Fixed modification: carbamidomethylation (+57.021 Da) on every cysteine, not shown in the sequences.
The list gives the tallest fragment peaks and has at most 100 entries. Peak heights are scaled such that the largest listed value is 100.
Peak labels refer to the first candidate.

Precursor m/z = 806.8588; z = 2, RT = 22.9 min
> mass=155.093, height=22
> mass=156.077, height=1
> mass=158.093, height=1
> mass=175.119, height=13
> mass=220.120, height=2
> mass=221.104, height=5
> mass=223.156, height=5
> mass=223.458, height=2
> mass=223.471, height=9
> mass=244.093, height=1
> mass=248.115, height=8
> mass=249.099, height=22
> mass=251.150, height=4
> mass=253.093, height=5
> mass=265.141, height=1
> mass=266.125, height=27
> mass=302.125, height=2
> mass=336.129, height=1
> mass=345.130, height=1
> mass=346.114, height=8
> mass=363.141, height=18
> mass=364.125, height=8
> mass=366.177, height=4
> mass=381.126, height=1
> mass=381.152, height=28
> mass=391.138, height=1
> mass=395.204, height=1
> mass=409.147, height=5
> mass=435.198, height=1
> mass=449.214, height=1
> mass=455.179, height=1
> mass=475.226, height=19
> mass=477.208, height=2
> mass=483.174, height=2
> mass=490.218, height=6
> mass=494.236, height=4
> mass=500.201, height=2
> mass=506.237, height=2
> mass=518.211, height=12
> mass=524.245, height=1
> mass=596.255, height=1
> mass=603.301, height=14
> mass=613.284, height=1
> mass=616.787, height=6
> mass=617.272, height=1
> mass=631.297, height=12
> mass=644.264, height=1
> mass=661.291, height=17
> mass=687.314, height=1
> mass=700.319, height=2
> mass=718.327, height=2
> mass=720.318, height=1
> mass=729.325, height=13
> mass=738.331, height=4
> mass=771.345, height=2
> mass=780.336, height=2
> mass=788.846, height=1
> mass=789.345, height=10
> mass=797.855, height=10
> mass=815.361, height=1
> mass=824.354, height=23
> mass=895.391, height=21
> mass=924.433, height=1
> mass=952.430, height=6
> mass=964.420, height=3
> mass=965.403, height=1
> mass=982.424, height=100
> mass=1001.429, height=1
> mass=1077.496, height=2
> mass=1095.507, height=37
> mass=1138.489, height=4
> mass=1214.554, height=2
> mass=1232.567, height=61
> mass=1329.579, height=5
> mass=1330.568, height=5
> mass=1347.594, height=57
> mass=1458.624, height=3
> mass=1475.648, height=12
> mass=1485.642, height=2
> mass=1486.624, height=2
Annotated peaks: 175.119 y1, 475.226 y4, 661.291 y6, 824.354 y7, 895.391 y8, 982.424 y9, 1095.507 y10, 1232.567 y11, 616.787 y11++, 1347.594 y12, 1475.648 y13, 738.331 y13++, 266.125 b2, 381.152 b3, 518.211 b4, 631.297 b5, 718.327 b6, 952.430 b8, 1138.489 b10, 158.093 y1-NH3, 644.264 y6-NH3, 964.420 y9-H2O, 965.403 y9-NH3, 1077.496 y10-H2O, 1214.554 y11-H2O, 1329.579 y12-H2O, 1330.568 y12-NH3, 1458.624 y13-NH3, 729.325 y13-H2O++, 248.115 b2-H2O, 249.099 b2-NH3, 363.141 b3-H2O, 364.125 b3-NH3, 500.201 b4-H2O, 613.284 b5-H2O, 700.319 b6-H2O, 490.218 a4, 603.301 a5, 924.433 a8, 797.855 prec-H2O++, 223.156 int. HI-CO, 244.093 int. QD, 251.150 int. HI, 253.093 int. DH, 366.177 int. DHI, 494.236 int. QDHI
First choice: HQDHISAYGEGNER
Match probability: 99%
Mods: none | Formula: C66H97N23O25 | Explained intensity: 86% | Cleavages seen: 10 of 13 | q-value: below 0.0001 | Source protein: Glutamine synthetase (KK1_005408, A0A151U0G8) | Position in protein: 337-350 | Protein's organism: Cajanus cajan | Order taken from the database: G9-E10, G11-E13

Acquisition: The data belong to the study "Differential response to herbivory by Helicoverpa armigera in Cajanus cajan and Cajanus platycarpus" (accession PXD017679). Sample origin: Cajanus cajan. Conditions of this sample: material: leaf. Cleaved with trypsin. Mass spectrometer used: Q Exactive HF.